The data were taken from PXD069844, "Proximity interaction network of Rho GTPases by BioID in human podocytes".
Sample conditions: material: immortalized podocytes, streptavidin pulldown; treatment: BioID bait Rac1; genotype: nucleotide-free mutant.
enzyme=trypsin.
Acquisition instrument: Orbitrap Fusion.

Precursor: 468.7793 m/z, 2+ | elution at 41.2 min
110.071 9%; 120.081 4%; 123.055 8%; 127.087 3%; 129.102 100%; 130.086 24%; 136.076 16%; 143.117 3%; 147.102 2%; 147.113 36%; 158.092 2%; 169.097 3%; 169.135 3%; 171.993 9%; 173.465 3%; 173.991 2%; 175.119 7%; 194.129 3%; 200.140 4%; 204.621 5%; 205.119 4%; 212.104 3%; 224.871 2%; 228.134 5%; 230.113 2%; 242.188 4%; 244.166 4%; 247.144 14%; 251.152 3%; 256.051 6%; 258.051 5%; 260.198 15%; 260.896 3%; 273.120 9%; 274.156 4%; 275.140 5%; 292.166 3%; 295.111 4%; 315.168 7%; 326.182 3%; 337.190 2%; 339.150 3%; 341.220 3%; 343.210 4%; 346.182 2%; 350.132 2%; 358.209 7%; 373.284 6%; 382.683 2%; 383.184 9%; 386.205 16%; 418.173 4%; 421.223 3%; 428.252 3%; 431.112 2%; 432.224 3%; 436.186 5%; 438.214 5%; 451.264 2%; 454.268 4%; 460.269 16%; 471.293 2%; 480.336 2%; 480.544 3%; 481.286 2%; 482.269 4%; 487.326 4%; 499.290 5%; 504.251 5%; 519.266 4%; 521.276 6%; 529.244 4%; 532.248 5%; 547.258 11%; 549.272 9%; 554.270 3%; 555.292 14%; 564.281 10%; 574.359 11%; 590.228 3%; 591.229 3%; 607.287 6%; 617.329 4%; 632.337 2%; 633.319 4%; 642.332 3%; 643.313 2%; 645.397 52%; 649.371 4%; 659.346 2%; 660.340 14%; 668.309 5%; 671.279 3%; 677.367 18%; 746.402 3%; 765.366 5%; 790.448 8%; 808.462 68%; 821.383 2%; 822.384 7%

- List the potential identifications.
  {"KYASNLLK": 0.99}

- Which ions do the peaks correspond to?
  y1-H2O at 129.10, y1-NH3 at 130.09, Imm-Y at 136.08, y1 at 147.11, int(NL-CO) at 200.14, int(NL) at 228.13, y2-H2O at 242.19, y4²⁺ at 244.17, y2 at 260.20, int(ASN) at 273.12, b2-H2O at 274.16, b2-NH3 at 275.14, b2 at 292.17, int(SNL) at 315.17, int(NLL) at 341.22, b3-NH3 at 346.18, y3 at 373.28, int(ASNL) at 386.21, int(SNLL) at 428.25, b4-H2O at 432.22, int(YASN) at 436.19, precursor-NH3²⁺ at 460.27, y4 at 487.33, b5-NH3 at 547.26, b5 at 564.28, y5 at 574.36, y6 at 645.40, a6 at 649.37, b6-NH3 at 660.34, b6 at 677.37, b7 at 790.45, y7 at 808.46

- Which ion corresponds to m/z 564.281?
  At m/z 564.281 the ion is b5, which denotes the first 5 residues (KYASN), charge 1+.

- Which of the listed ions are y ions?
  y1, y2, y3, y4, y5, y6 and y7.

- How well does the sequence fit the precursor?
  With a calculated m/z of 468.7793, the error comes to 0.0 ppm.